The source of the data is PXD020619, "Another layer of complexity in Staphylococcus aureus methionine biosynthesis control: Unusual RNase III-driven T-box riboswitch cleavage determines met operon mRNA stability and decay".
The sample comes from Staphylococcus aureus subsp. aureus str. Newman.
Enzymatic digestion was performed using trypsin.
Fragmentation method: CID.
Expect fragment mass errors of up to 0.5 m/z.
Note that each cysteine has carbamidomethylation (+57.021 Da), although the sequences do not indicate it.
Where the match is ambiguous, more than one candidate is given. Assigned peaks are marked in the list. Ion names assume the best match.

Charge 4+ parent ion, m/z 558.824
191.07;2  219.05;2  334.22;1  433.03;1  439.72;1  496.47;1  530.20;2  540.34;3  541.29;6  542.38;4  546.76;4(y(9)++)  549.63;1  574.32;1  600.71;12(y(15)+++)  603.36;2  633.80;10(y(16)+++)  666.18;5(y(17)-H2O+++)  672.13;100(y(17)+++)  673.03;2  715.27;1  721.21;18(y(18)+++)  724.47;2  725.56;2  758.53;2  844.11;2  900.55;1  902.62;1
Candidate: AFDVLTK[Label:13C(6)15N(2)]DELTILQQAFK[Label:13C(6)15N(2)]K[Label:13C(6)15N(2)]
How sure: confident, 99%
Chemical formula: C84[13C]18H166N18[15N]6O30; Calculated monoisotopic mass: 2231.2628 Da; Intensity explained: 79%; Bonds covered: 5 of 18; From protein: MarR family regulatory protein (NWMN_2418, A0A0H3KAK7); Residues: 118-136; Protein's organism: Staphylococcus aureus; Measured neutral mass: 2231.267 Da; Order not fixed by the main ion series: L5-L10, T11-K19